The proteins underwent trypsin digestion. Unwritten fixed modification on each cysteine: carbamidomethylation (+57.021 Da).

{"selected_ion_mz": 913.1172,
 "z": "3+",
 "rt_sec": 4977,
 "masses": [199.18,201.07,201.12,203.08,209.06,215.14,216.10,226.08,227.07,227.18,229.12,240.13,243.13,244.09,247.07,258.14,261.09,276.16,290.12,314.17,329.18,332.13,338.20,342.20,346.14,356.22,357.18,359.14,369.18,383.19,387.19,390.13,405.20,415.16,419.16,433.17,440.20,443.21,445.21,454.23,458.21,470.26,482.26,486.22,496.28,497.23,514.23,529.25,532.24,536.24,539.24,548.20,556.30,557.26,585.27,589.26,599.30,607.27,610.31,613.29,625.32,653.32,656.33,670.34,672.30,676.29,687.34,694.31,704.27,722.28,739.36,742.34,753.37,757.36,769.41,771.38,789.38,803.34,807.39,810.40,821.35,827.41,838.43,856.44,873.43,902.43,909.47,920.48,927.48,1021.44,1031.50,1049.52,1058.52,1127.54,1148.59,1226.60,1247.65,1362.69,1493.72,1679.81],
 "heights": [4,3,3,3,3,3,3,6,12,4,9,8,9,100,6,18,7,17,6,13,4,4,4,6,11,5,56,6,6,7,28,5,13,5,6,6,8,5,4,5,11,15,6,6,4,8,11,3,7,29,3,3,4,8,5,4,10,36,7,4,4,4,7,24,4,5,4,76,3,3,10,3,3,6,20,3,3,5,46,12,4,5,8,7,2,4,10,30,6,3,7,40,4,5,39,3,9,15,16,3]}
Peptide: DQIIEAVSAMSVMDVVELISAMEEK
Match probability: 99%
Modified residues: none
Formula: C116H197N27O42S3
Matched intensity: 79%
Annotation: b2 244.09, y6 694.31, b3 357.18, y7 807.39, y9 1049.52, y10 1148.59, y5 607.27, y8 920.48, y4 536.24, y3-H2O 387.19, b6 670.34, b7 769.41, y2-H2O 258.14, y2 276.16, y13 1493.72, y12 1362.69, b4 470.26, y3 405.20, internal IEA 314.17, b2-NH3 227.07, internal VMD 346.14, b9-H2O 909.47, b5 599.30, y11 1247.65, internal IE 243.13, internal VE 229.12, b8-H2O 838.43, internal ME 261.09, b8 856.44, y9-H2O 1031.50, internal SVMD 433.17, b2-H2O 226.08, internal SAME 419.16, internal MD 247.07, internal SAM 290.12, b9 927.48, internal VEL 342.20, b11-H2O 1127.54, internal DVVE 443.21, y6-H2O 676.29, internal MEE 390.13, internal IIE 356.22, b10 1058.52, internal II 227.18, internal II-CO 199.18, y5-H2O 589.26, a3 329.18, b6-NH3 653.32, internal VMDV 445.21, internal IIE-H2O 338.20, internal AME 332.13, internal AM 203.08, y7-H2O 789.38, a2 216.10, internal IS 201.12, b12-H2O 1226.60, internal IE-CO 215.14, y15 1679.81